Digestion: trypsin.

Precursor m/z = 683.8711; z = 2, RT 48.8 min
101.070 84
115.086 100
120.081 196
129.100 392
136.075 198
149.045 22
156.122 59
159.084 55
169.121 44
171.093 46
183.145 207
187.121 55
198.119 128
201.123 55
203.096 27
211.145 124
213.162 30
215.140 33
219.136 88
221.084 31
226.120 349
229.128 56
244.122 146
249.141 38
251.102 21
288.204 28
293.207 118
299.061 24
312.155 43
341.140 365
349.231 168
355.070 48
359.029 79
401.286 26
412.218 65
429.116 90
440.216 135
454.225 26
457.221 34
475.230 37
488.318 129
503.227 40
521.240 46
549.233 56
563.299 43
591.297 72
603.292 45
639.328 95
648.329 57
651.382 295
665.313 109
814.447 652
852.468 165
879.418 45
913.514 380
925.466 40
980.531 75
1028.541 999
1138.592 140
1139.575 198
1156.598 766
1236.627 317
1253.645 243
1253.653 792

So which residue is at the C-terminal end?
The residue is arginine (R).

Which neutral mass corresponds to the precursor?
Applying (m/z − 1.00728) × 2 yields 1365.728 Da.

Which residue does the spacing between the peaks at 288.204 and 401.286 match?
Here the gap is 113.082, a match for leucine or isoleucine (L/I) with its residue mass of 113.084.

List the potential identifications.
IPQDVYYSLLR
Certainty: high, 99%

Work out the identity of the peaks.
- imm Q, 101.070
- imm Y, 136.075
- internal SL, 201.123
- b2, 211.145
- internal PQ, 226.120
- internal YS, 251.102
- y2, 288.204
- y3, 401.286
- internal PQDV, 440.216
- b4, 454.225
- y4, 488.318
- y5, 651.382
- y6, 814.447
- b7, 879.418
- y7, 913.514
- y8, 1028.541
- y9-H2O, 1138.592
- y9-NH3, 1139.575
- y9, 1156.598
- y10-NH3, 1236.627
- y10, 1253.653

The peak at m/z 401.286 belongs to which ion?
m/z 401.286 represents y3, namely the last 3 residues (LLR), charge 1+.

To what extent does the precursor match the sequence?
Compared with the calculated m/z (683.8719), the error amounts to -1.2 ppm.

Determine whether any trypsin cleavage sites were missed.
None were missed.